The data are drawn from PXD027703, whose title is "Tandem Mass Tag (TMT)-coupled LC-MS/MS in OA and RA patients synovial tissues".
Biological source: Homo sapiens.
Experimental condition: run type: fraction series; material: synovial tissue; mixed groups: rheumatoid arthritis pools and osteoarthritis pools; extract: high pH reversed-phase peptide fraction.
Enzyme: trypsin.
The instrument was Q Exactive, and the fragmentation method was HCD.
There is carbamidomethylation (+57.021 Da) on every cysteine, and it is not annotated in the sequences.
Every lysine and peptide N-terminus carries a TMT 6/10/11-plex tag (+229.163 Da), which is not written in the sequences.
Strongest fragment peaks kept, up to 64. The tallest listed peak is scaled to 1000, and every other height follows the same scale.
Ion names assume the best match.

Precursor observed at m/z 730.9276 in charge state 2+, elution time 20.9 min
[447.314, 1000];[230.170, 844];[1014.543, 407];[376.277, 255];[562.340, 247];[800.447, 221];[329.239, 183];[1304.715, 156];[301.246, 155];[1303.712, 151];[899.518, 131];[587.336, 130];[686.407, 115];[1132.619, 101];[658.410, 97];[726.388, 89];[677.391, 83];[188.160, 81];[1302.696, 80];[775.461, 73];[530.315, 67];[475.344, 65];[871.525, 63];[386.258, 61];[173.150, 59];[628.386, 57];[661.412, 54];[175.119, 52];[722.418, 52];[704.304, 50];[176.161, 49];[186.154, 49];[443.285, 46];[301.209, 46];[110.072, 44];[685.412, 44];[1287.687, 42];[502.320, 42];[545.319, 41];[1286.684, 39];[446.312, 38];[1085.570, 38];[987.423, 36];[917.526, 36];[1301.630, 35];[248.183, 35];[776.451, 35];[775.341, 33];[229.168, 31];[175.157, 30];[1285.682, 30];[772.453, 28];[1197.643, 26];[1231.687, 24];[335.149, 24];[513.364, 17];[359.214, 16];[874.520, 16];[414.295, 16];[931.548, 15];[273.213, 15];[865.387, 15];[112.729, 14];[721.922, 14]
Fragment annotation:
y2: 447.314
intact tag: 230.170
b9: 1014.543
y1: 376.277
y3: 562.340
b7: 800.447
b1: 329.239
a1: 301.246
b8: 899.518
b5: 587.336
b6: 686.407
y10: 1132.619
a6: 658.410
b4: 530.315
a8: 871.525
b2: 386.258
y4: 661.412
precursor-NH3++: 722.418
b3: 443.285
a4: 502.320
y3-NH3: 545.319
a7: 772.453
y6: 874.520
y7: 931.548
precursor-H2O++: 721.922
Candidate sequences: {"VGGSGVNVN(+0.98)AK": 0.99}
Mods: deamidation on N9; Molecular formula: C57[13C]8H111N15[15N]2O20; Precursor error: +0.4 ppm; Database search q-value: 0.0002; Organism: Homo sapiens; Measured neutral mass: 1459.841 Da; Residues whose order the peaks leave open: none